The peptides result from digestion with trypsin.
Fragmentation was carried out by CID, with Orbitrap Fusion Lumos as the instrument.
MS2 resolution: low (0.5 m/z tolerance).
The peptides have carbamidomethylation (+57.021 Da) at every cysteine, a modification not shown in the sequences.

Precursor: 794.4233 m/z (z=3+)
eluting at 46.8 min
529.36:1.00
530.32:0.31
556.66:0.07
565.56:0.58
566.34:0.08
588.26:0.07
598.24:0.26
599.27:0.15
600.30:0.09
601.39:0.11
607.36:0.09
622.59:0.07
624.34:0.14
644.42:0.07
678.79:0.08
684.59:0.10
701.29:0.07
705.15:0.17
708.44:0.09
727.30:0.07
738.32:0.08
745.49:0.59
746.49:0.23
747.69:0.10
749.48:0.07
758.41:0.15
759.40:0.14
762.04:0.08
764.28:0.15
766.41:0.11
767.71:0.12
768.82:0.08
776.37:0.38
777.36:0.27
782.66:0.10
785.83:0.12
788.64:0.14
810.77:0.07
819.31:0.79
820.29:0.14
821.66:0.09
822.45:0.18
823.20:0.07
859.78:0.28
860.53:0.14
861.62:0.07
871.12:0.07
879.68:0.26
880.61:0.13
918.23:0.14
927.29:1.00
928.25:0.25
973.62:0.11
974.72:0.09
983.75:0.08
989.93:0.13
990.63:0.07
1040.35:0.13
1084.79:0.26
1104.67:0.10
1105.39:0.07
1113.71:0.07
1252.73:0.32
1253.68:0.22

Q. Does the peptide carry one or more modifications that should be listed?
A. No reportable modification.

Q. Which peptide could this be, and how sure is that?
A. LGCHRPIFVGDRLDTDILGAR
Conf.: 0.99
Other candidates: none

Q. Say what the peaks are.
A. b(16)++ 927.29, y(5)+ 529.36, b(14)++ 819.31, y(7)+ 745.49, y(10)++ 565.56, b(11)+ 1252.73, y(5)+ iso1 530.32, y(16)++ 879.68, y(7)+ iso1 746.49, b(11)+ iso1 1253.68, b(12)++ 705.15, b(16)-H2O++ 918.23, precursor-H2O+++ 788.64, b(5)+ 624.34, b(18)++ 1040.35, y(9)+ 973.62, b(5)-NH3+ 607.36, y(9)+ iso1 974.72, b(17)++ 983.75, y(6)+ 644.42, y(13)++ 701.29

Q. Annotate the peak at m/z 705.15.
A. m/z 705.15 is assigned as b(12)++, that is, the first 12 residues (LGCHRPIFVGDR), charge 2+.

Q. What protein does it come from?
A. Hydrolase (H641_02568, U1F194), residues 203 to 223 (not unique: other genes encoding it, 1).

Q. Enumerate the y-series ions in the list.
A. y5, y6, y7, y9, y10, y13 and y16.